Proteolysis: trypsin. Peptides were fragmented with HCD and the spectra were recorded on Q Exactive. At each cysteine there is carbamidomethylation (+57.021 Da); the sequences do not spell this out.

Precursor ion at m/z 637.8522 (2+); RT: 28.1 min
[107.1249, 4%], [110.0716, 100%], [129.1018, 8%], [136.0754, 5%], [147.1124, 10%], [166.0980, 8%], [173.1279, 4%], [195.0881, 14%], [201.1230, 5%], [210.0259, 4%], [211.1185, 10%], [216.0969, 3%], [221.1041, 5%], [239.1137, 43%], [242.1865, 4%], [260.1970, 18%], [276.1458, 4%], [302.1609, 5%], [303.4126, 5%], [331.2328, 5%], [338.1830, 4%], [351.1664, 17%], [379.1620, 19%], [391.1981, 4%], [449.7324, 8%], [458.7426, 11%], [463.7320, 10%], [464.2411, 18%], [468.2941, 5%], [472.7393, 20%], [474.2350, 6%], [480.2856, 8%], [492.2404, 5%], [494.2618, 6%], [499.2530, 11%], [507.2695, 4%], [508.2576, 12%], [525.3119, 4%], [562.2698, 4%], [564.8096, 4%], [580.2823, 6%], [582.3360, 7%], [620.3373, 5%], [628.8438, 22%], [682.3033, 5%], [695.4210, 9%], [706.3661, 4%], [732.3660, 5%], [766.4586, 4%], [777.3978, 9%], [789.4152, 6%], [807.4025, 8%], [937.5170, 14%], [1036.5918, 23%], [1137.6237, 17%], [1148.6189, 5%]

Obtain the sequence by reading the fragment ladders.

Precursor m/z = 637.8522, charge = 2+, neutral mass = 1273.690 Da.

y series from the C-terminal end, starting value H2O + H+ (19.018):
y1 147.1124: +128.0946 = K
y2 260.1970: +113.0846 = L/I
y3 331.2328: +71.0358 = A
y4 468.2941: +137.0613 = H
y5 525.3119: +57.0178 = G
y6 582.3360: +57.0241 = G
y7 695.4210: +113.0850 = L/I
y8 766.4586: +71.0376 = A
y10 937.5170: +171.0584 = a gap (could be G + N, in either order)
y11 1036.5918: +99.0748 = V
y12 1137.6237: +101.0319 = T
The whole peptide (MH+) lies 137.07 above the last y ion, matching H

The b-ion series, read from the N-terminus, with a start of 1.007 (one proton):
b2 239.1137: +238.1064 = a gap (could be H + T, in either order)
b3 338.1830: +99.0693 = V
b? 580.2823: +242.0993 = a gap (could be N + Q, in either order)
b? 807.4025: +227.1202 = a gap (could be A + R, or L/I + N, or Q + V, in either order)

Result: HTV[gap 171.0584]ALGGHALK, incomplete where a mass is shown. Mass does not tell L from I, so L stands for either.

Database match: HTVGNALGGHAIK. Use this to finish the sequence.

GN weighs 171.064, for the gap of 171.0584.
Whole peptide: calculated 1273.689 Da, measured 1273.690.

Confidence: 0.99
Matched peaks: imm H at 110.07; y1-H2O at 129.10; y1 at 147.11; int(TV-CO) at 173.13; int(GH) at 195.09; int(TV) at 201.12; a2 at 211.12; b2-H2O at 221.10; b2 at 239.11; y2-H2O at 242.19; y2 at 260.20; y3 at 331.23; b3 at 338.18; b10-H2O++ at 463.73; y4 at 468.29; b10++ at 472.74; b11-H2O++ at 499.25; b11++ at 508.26; y5 at 525.31; b6-H2O at 562.27; b6 at 580.28; y6 at 582.34; precursor-H2O++ at 628.84; y7 at 695.42; y8 at 766.46; b9 at 807.40; y10 at 937.52; y11 at 1036.59; y12 at 1137.62